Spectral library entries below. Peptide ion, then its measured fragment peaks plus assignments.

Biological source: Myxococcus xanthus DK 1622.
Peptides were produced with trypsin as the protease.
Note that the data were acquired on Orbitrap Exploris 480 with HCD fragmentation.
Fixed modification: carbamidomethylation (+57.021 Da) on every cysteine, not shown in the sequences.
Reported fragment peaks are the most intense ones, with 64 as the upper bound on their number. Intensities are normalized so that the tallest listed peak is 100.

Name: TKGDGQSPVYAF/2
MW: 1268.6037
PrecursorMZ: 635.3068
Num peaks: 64
260.197 6
288.203 21
303.180 7
308.126 7
357.252 14
374.172 20
375.174 33
386.186 7 b8++
400.191 12 y3+
402.198 6 b4+
408.272 12
418.205 6
421.721 16
424.718 6
433.724 6
435.725 9 b9++
460.265 8
461.267 12
488.260 10
489.262 12
503.258 15
517.248 7 b10++
531.293 8
543.769 6 b11-H2O++
552.777 8 b11++
577.638 5
587.287 8 b6+
588.308 16
596.311 8 y5+
604.833 6
641.300 6
645.355 11
654.400 13
656.299 7 b7-H2O+
659.694 7
660.019 12
660.359 11
674.309 23 b7+
698.272 13
701.392 14
751.363 7
769.401 10
813.436 6
817.435 8
830.450 10
842.442 9 a9+
852.432 8 b9-H2O+
853.418 9 b9-NH3+
860.928 6
862.937 7
866.467 6
870.429 100 b9+
915.485 9
941.482 6
961.493 7
989.011 13
989.528 11
1005.509 8 a10+
1015.508 11
1016.475 7 b10-NH3+
1033.494 45 b10+
1083.602 6
1086.531 6 b11-H2O+
1104.536 24 b11+
Reliability: high, 99%

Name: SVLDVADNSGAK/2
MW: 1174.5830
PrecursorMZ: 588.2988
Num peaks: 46
255.171 4
275.172 5 y3+
282.180 2 b3-H2O+
284.126 2
286.139 1 internal-DVA
300.192 13 b3+
302.136 1
328.187 9 internal-VLD
362.204 8 y4+
381.194 6 y8++
383.194 3
390.178 2
397.208 6 b4-H2O+
399.223 1 internal-LDVA
415.219 21 b4+
428.144 1
445.169 1
459.222 2 y5-NH3+
476.247 15 y5+
486.303 2
495.249 7 y10++
496.277 3 b5-H2O+
499.187 1
514.293 3 b5+
549.782 1
574.250 1 y6-NH3+
578.791 2
579.294 3 precursor-H2O++
591.274 29 y6+
644.302 1 y7-H2O+
645.290 2 y7-NH3+
662.311 92 y7+
715.324 1
743.374 1 y8-H2O+
744.354 2 y8-NH3+
761.380 59 y8+
843.389 1
858.399 3 y9-H2O+
859.383 3 y9-NH3+
861.434 2
876.407 100 y9+
877.186 1
947.430 1
971.478 4 y10-H2O+
972.476 4 y10-H2O+ 13C
989.491 93 y10+
Reliability: high, 99%

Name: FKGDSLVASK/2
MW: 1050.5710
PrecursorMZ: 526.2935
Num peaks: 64
258.110 4
259.145 3 b2-NH3+
262.153 2
272.172 14
276.171 17 b2+
305.183 16 y3+
316.114 4
330.183 3
354.196 3
355.165 3
364.129 2
368.192 3
373.126 4
382.209 2
387.697 3
404.254 5 y4+
434.182 2
435.163 7
444.249 8 y9-NH3++
444.757 3
448.215 2 b4+
452.189 4
452.759 35 y9++
472.241 4
474.246 3
486.227 2
492.762 3
508.778 5
509.273 2
516.776 2
517.280 3 precursor-H2O++
517.790 4
520.258 2
528.278 3
537.284 2
543.278 3
547.265 3
548.251 5
565.273 10
584.816 2
604.368 10 y6+
622.290 3
630.322 2 b6-H2O+
633.336 2
648.335 3 b6+
660.346 2
661.334 2
671.373 2
678.358 8
693.332 4
709.289 3
717.368 3
718.361 4
719.389 6 y7+
735.379 11
747.408 5 b7+
758.415 4 y8-H2O+
776.416 100 y8+
782.398 3
806.416 6
818.445 4 b8+
904.515 6 y9+
905.497 4
937.458 2
Reliability: high, 99%